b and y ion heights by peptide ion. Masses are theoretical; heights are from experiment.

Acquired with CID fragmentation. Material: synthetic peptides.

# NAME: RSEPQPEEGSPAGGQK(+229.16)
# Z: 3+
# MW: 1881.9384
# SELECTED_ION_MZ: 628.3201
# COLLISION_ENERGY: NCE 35
mass/charge & Abundance & Ion \\
244.140 & 0.01 & b2 \\
252.671 & 0.02 & y2^2 \\
309.692 & 0.02 & y4^2 \\
373.183 & 0.06 & b3 \\
376.276 & 0.21 & y1 \\
393.737 & 1.00 & y6^2 \\
412.698 & 0.01 & b7^2 \\
437.253 & 0.06 & y7^2 \\
465.764 & 0.12 & y8^2 \\
470.236 & 0.01 & b4 \\
477.220 & 0.06 & b8^2 \\
504.334 & 0.09 & y2 \\
505.731 & 0.08 & b9^2 \\
530.285 & 0.02 & y9^2 \\
549.247 & 0.43 & b10^2 \\
561.356 & 0.17 & y3 \\
597.773 & 0.05 & b11^2 \\
598.294 & 0.32 & b5 \\
618.377 & 0.22 & y4 \\
643.333 & 0.37 & y11^2 \\
661.802 & 0.23 & b13^2 \\
689.414 & 0.06 & y5 \\
690.313 & 0.15 & b14^2 \\
754.342 & 0.18 & b15^2 \\
755.889 & 0.16 & y13^2 \\
786.467 & 0.21 & y6 \\
824.390 & 0.03 & b7 \\
873.499 & 0.01 & y7 \\
930.521 & 0.03 & y8 \\
953.432 & 0.04 & b8 \\
1010.454 & 0.03 & b9 \\
1097.486 & 0.15 & b10 \\

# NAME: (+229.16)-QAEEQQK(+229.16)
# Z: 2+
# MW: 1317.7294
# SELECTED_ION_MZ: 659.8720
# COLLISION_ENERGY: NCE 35
mass/charge & Abundance & Ion \\
358.229 & 0.49 & b1 \\
376.276 & 0.31 & y1 \\
429.266 & 0.32 & b2 \\
445.743 & 0.02 & y5^2 \\
504.334 & 0.24 & y2 \\
558.308 & 0.52 & b3 \\
632.393 & 0.48 & y3 \\
687.351 & 0.46 & b4 \\
761.435 & 0.39 & y4 \\
815.410 & 0.22 & b5 \\
890.478 & 0.31 & y5 \\
943.468 & 0.29 & b6 \\
961.515 & 1.00 & y6 \\

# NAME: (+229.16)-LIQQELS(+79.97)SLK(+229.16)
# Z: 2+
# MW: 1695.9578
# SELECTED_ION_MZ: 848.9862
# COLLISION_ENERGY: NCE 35
mass/charge & Abundance & Ion \\
343.254 & 0.56 & b1 \\
376.276 & 0.97 & y1 \\
428.741 & 0.11 & y5^2 \\
456.338 & 0.96 & b2 \\
489.360 & 0.18 & y2 \\
557.291 & 0.41 & y7^2 \\
576.392 & 0.60 & y3 \\
584.397 & 1.00 & b3 \\
621.321 & 0.18 & y8^2 \\
677.863 & 0.10 & y9^2 \\
712.456 & 0.23 & b4 \\
743.390 & 0.19 & y4 \\
841.498 & 0.28 & b5 \\
954.582 & 0.28 & b6 \\
985.517 & 0.03 & y6 \\
1113.575 & 0.03 & y7 \\
1121.581 & 0.04 & b7 \\
1208.613 & 0.14 & b8 \\
1241.634 & 0.20 & y8 \\
1321.697 & 0.39 & b9 \\
1354.718 & 0.22 & y9 \\

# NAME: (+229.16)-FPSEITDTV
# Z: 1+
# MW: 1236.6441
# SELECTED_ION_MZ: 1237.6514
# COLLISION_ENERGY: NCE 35
mass/charge & Abundance & Ion \\
377.239 & 0.06 & b1 \\
561.323 & 0.03 & b3 \\
690.366 & 0.25 & b4 \\
803.450 & 0.21 & b5 \\
861.420 & 0.16 & y8 \\
904.498 & 0.10 & b6 \\
1019.525 & 1.00 & b7 \\
1120.572 & 0.20 & b8 \\

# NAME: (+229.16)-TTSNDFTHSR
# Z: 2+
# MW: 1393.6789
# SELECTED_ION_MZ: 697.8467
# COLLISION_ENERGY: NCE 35
mass/charge & Abundance & Ion \\
262.151 & 0.01 & y2 \\
331.218 & 0.06 & b1 \\
381.680 & 0.02 & y6^2 \\
399.210 & 0.03 & y3 \\
432.266 & 0.04 & b2 \\
500.258 & 0.04 & y4 \\
519.298 & 0.04 & b3 \\
567.275 & 0.09 & b8^2 \\
610.791 & 0.11 & b9^2 \\
633.341 & 0.05 & b4 \\
647.326 & 1.00 & y5 \\
748.367 & 0.93 & b5 \\
762.353 & 0.02 & y6 \\
876.396 & 0.03 & y7 \\
895.436 & 0.07 & b6 \\
963.428 & 0.07 & y8 \\
996.484 & 0.12 & b7 \\
1064.476 & 0.12 & y9 \\
1133.542 & 0.04 & b8 \\
1220.574 & 0.06 & b9 \\

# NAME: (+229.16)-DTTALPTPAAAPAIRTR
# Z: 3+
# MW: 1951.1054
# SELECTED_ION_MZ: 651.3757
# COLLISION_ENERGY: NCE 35
mass/charge & Abundance & Ion \\
273.180 & 0.01 & y4^2 \\
276.167 & 0.02 & y2 \\
345.197 & 0.07 & b1 \\
357.224 & 0.15 & y6^2 \\
392.743 & 0.06 & y7^2 \\
428.262 & 0.04 & y8^2 \\
446.245 & 0.03 & b2 \\
512.307 & 0.37 & y10^2 \\
545.352 & 0.02 & y4 \\
547.292 & 0.07 & b3 \\
562.830 & 0.02 & y11^2 \\
611.357 & 0.18 & y12^2 \\
616.389 & 0.03 & y5 \\
618.330 & 0.43 & b4 \\
667.899 & 0.07 & y13^2 \\
703.417 & 0.12 & y14^2 \\
713.442 & 0.51 & y6 \\
731.414 & 1.00 & b5 \\
753.941 & 0.09 & y15^2 \\
784.479 & 0.12 & y7 \\
804.465 & 0.29 & y16^2 \\
828.466 & 0.03 & b6 \\
838.980 & 0.11 & b15^2 \\
855.516 & 0.08 & y8 \\
889.504 & 0.10 & b16^2 \\
926.553 & 0.04 & y9 \\
929.514 & 0.33 & b7 \\
1023.606 & 0.14 & y10 \\
1097.604 & 0.02 & b9 \\
1124.653 & 0.02 & y11 \\
1168.641 & 0.02 & b10 \\
1221.706 & 0.03 & y12 \\
1239.678 & 0.03 & b11 \\

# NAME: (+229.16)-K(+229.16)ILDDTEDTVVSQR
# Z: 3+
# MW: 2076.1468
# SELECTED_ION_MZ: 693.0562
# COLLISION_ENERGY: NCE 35
mass/charge & Abundance & Ion \\
294.677 & 0.11 & y5^2 \\
303.178 & 0.02 & y2 \\
350.760 & 0.15 & b2^2 \\
390.210 & 0.05 & y3 \\
407.302 & 0.16 & b3^2 \\
464.815 & 1.00 & b4^2 \\
489.278 & 0.10 & y4 \\
522.329 & 0.80 & b5^2 \\
572.853 & 0.07 & b6^2 \\
587.428 & 0.05 & b1 \\
588.346 & 0.08 & y5 \\
637.374 & 0.13 & b7^2 \\
694.887 & 0.11 & b8^2 \\
700.512 & 0.02 & b2 \\
745.870 & 0.20 & y13^2 \\
794.945 & 0.13 & b10^2 \\
804.421 & 0.15 & y7 \\
813.596 & 0.02 & b3 \\
844.480 & 0.08 & b11^2 \\
887.996 & 0.06 & b12^2 \\
928.623 & 0.04 & b4 \\
933.464 & 0.07 & y8 \\
952.025 & 0.10 & b13^2 \\
1034.511 & 0.38 & y9 \\
1043.650 & 0.02 & b5 \\
1149.538 & 0.23 & y10 \\
1264.565 & 0.06 & y11 \\
1377.649 & 0.03 & y12 \\
1490.733 & 0.02 & y13 \\

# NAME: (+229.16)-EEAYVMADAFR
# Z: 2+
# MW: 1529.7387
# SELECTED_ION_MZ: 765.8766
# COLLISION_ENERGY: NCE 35
mass/charge & Abundance & Ion \\
322.187 & 0.01 & y2 \\
359.213 & 0.18 & b1 \\
393.224 & 0.80 & y3 \\
488.255 & 0.31 & b2 \\
508.251 & 0.05 & y4 \\
559.292 & 0.22 & b3 \\
579.289 & 0.05 & y5 \\
710.329 & 0.14 & y6 \\
722.356 & 0.40 & b4 \\
809.397 & 0.14 & y7 \\
821.424 & 0.60 & b5 \\
952.465 & 0.23 & b6 \\
972.461 & 0.18 & y8 \\
1023.502 & 0.13 & b7 \\
1043.498 & 0.31 & y9 \\
1138.529 & 1.00 & b8 \\
1172.541 & 0.21 & y10 \\
1209.566 & 0.16 & b9 \\
1356.634 & 0.08 & b10 \\

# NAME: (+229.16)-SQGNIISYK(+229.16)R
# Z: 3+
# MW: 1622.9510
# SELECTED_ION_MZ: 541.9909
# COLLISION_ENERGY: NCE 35
mass/charge & Abundance & Ion \\
175.119 & 0.14 & y1 \\
266.692 & 0.02 & y2^2 \\
317.202 & 0.09 & b1 \\
348.224 & 0.05 & y3^2 \\
391.740 & 0.09 & y4^2 \\
445.261 & 0.12 & b2 \\
448.282 & 0.09 & y5^2 \\
502.282 & 0.12 & b3 \\
504.824 & 0.09 & y6^2 \\
532.377 & 0.35 & y2 \\
561.845 & 0.05 & y7^2 \\
590.356 & 0.12 & y8^2 \\
616.325 & 0.58 & b4 \\
654.385 & 0.28 & y9^2 \\
695.440 & 0.05 & y3 \\
725.427 & 1.00 & b9^2 \\
729.409 & 0.58 & b5 \\
782.472 & 0.14 & y4 \\
842.493 & 0.12 & b6 \\
895.556 & 0.05 & y5 \\
929.525 & 0.05 & b7 \\

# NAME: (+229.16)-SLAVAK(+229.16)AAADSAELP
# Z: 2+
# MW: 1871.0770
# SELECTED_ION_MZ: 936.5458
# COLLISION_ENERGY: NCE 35
mass/charge & Abundance & Ion \\
501.323 & 0.01 & b3 \\
585.884 & 0.02 & b8^2 \\
600.392 & 0.01 & b4 \\
621.403 & 0.02 & b9^2 \\
678.916 & 0.19 & b10^2 \\
722.432 & 0.03 & b11^2 \\
757.951 & 0.09 & b12^2 \\
822.472 & 0.77 & b13^2 \\
879.014 & 1.00 & b14^2 \\
1028.687 & 0.01 & b6 \\
1170.761 & 0.01 & b8 \\

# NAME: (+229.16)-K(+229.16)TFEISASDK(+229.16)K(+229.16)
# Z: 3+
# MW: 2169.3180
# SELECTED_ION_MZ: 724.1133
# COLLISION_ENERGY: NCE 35
mass/charge & Abundance & Ion \\
367.270 & 0.44 & y2^2 \\
376.276 & 0.10 & y1 \\
418.276 & 0.03 & b3^2 \\
424.784 & 0.02 & y3^2 \\
468.300 & 0.10 & y4^2 \\
482.797 & 0.13 & b4^2 \\
503.818 & 0.05 & y5^2 \\
539.339 & 0.08 & b5^2 \\
547.335 & 0.10 & y6^2 \\
582.855 & 0.08 & b6^2 \\
587.428 & 0.08 & b1 \\
603.877 & 0.13 & y7^2 \\
618.374 & 0.06 & b7^2 \\
661.890 & 0.06 & b8^2 \\
668.398 & 0.03 & y8^2 \\
688.476 & 0.08 & b2 \\
733.534 & 0.15 & y2 \\
741.932 & 0.02 & y9^2 \\
792.456 & 0.11 & y10^2 \\
835.544 & 0.03 & b3 \\
848.561 & 0.03 & y3 \\
898.032 & 0.06 & b10^2 \\
935.593 & 0.06 & y4 \\
964.587 & 0.11 & b4 \\
1006.630 & 1.00 & y5 \\
1077.671 & 0.05 & b5 \\
1093.662 & 0.06 & y6 \\
1164.703 & 0.02 & b6 \\
1206.746 & 0.03 & y7 \\
1235.740 & 0.02 & b7 \\
1437.799 & 0.23 & b9 \\

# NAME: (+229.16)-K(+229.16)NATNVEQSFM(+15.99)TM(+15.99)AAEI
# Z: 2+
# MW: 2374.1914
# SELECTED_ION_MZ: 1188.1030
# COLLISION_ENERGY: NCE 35
mass/charge & Abundance & Ion \\
587.428 & 0.07 & b1 \\
672.388 & 0.04 & b8^2 \\
701.471 & 0.07 & b2 \\
772.508 & 0.07 & b3 \\
789.438 & 0.07 & b10^2 \\
862.956 & 0.26 & b11^2 \\
873.556 & 0.07 & b4 \\
913.480 & 0.26 & b12^2 \\
945.406 & 0.11 & y8 \\
987.599 & 0.41 & b5 \\
1022.516 & 0.48 & b14^2 \\
1058.034 & 0.85 & b15^2 \\
1086.667 & 0.26 & b6 \\
1122.556 & 1.00 & b16^2 \\
1215.710 & 0.26 & b7 \\
1343.768 & 0.26 & b8 \\
1430.800 & 0.15 & b9 \\
1577.869 & 0.15 & b10 \\
1724.904 & 0.07 & b11 \\